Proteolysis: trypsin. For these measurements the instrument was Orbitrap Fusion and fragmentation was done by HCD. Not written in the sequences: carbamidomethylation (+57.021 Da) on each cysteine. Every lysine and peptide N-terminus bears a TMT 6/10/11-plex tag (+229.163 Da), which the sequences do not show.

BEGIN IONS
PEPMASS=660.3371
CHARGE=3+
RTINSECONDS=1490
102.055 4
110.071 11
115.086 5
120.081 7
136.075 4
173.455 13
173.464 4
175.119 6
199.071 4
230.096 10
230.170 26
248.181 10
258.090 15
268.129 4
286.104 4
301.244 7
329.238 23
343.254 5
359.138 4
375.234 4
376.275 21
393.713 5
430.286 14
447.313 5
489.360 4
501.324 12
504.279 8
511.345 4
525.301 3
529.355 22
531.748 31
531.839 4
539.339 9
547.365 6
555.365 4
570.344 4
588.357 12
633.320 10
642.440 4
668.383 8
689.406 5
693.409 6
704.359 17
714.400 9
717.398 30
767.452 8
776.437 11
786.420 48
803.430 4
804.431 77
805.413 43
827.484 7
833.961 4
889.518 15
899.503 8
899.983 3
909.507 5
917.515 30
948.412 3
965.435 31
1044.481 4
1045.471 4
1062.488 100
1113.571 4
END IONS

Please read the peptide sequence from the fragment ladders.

The precursor is at m/z 660.3371, its charge is 3+, and its neutral mass is 1977.989 Da.

From the C-terminus, the y series, with water plus one proton (19.018) as its origin:
y1 175.119: +156.101 = R
y3 375.234: +200.115 = possibly L/I + S, or T + V (order not shown)
y4 504.279: +129.045 = E
y5 633.320: +129.041 = E
y6 704.359: +71.039 = A
y7 805.413: +101.054 = T
y8 965.435: +160.022 = C(+57.02)
y9 1062.488: +97.053 = P
Step from the final y ion to the whole peptide (MH+): 916.51 = unidentified residues

Here is the b series, read from the N-terminus and starting from a proton (1.007):
b1 343.254: +342.247 = L/I with the terminal +229.16
b3 501.324: +158.070 = possibly A + S, or G + T (order not shown)
b4 588.357: +87.033 = S
b5 717.398: +129.041 = E
b6 804.431: +87.033 = S
b7 917.515: +113.084 = L/I

Sequence with mass gaps: L{158.070}SESLPCTAEE{200.115}R. Mass does not tell L from I, so L stands for either.

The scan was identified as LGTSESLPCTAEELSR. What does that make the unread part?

158.070 Da is GT, whose residues add up to 158.069.
200.115 Da is LS, whose residues add up to 200.116.
Calculated mass 1977.988 Da; observed 1977.989 Da.

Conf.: very high, 99%
Assigned peaks:
y9	1062.488
b6	804.431
b6-H2O	786.420
y7	805.413
y9++	531.748
y8	965.435
b7	917.515
b5	717.398
whole tag	230.170
y6	704.359
int(PC)	258.090
a7	889.518
b3	501.324
b4	588.357
a6	776.437
int(PC-CO)	230.096
y5	633.320
y4	504.279
b7-H2O	899.503
y1	175.119
b1	343.254
a5	689.406
b4-H2O	570.344
imm. E	102.055
y3	375.234
y9-NH3	1045.471
int(PCT)	359.138
y9-H2O	1044.481
y8-NH3	948.412